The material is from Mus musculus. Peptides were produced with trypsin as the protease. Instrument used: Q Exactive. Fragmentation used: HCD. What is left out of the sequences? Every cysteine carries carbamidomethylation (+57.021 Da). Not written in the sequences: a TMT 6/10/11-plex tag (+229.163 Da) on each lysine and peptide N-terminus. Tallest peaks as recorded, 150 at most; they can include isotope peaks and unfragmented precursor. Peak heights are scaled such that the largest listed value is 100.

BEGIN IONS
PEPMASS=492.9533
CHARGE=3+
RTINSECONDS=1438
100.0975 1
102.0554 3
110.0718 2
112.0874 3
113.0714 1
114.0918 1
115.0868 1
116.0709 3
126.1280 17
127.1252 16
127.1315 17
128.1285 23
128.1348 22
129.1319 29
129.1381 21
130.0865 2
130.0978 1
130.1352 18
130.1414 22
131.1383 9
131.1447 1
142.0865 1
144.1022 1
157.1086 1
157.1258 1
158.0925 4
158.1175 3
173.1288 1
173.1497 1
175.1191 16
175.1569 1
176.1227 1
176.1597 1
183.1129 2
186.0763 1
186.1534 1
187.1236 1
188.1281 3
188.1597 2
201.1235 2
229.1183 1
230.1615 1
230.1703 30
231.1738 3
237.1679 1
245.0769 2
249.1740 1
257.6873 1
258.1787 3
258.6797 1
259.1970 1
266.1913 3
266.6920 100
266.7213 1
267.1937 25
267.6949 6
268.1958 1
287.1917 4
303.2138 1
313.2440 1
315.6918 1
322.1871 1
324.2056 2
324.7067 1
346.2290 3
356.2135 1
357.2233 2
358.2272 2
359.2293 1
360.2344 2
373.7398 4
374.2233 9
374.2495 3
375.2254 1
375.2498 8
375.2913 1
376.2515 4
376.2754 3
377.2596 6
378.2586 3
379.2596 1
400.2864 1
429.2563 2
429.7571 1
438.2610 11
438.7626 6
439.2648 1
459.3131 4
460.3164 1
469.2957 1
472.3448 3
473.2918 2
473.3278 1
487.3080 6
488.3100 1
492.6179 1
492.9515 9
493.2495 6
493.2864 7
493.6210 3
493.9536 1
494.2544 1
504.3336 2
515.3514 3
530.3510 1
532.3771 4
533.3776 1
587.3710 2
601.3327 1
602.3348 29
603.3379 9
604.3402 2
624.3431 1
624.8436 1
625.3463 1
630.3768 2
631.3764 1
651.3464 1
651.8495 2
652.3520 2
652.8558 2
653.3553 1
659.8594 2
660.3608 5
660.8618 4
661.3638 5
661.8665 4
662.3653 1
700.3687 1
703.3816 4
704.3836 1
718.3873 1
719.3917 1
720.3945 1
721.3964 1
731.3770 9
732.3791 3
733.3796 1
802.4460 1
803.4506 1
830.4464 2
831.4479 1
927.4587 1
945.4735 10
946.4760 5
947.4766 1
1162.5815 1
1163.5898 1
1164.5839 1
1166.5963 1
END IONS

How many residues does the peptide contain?
Peptide length = 9 residues.

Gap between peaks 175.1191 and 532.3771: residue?
Taking the difference yields 357.2580, in agreement with lysine (K) with a TMT 6/10/11-plex tag, residue mass 357.2579.

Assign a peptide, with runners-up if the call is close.
GSIDEVDKR (0.99)

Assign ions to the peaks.
y1: 175.1191
y2: 532.3771
y2^2+: 266.6920
y3^2+: 324.2056
y4^2+: 373.7398
y5^2+: 438.2610
b1: 287.1917
b2: 374.2233
b3: 487.3080
b4: 602.3348
b5: 731.3770
b6: 830.4464
b7: 945.4735
y1-H2O: 157.1086
y1-NH3: 158.0925
y2-NH3: 515.3514
y2-NH3^2+: 258.1787
y3-NH3: 630.3768
y3-NH3^2+: 315.6918
y5-H2O^2+: 429.2563
b2-H2O: 356.2135
b3-H2O: 469.2957
b7-H2O: 927.4587
a1: 259.1970
a2: 346.2290
a3: 459.3131
a5: 703.3816
a6: 802.4460
precursor^3+: 492.9515
int. SI-CO: 173.1288
int. SI-H2O: 183.1129
int. SI: 201.1235
int. ID: 229.1183
int. DE: 245.0769
int. DK: 473.2918
imm E: 102.0554
imm R-NH3: 112.0874
tag ion: 230.1703
reporter ion: 126.1280
reporter ion: 127.1252
reporter ion: 127.1315
reporter ion: 128.1285
reporter ion: 128.1348
reporter ion: 129.1319
reporter ion: 129.1381
reporter ion: 130.1352
reporter ion: 130.1414
reporter ion: 131.1383
reporter ion: 131.1447
y1 isotope: 176.1227
tag ion isotope: 231.1738
y2-NH3^2+ isotope: 258.6797
y2^2+ isotope: 267.1937
y2^2+ 2nd isotope: 267.6949
y2^2+ 3rd isotope: 268.1958
y3^2+ isotope: 324.7067
b2 isotope: 375.2254
y5-H2O^2+ isotope: 429.7571
y5^2+ isotope: 438.7626
y5^2+ 2nd isotope: 439.2648
a3 isotope: 460.3164
b3 isotope: 488.3100
precursor^3+ isotope: 493.2864
precursor^3+ 2nd isotope: 493.6210
precursor^3+ 3rd isotope: 493.9536
y2 isotope: 533.3776
b4 isotope: 603.3379
b4 2nd isotope: 604.3402
y3-NH3 isotope: 631.3764
a5 isotope: 704.3836
b5 isotope: 732.3791
b5 2nd isotope: 733.3796
a6 isotope: 803.4506
b6 isotope: 831.4479
b7 isotope: 946.4760
b7 2nd isotope: 947.4766

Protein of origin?
26S proteasome non-ATPase regulatory subunit 13 (Psmd13, Q9WVJ2), residues 322 to 330.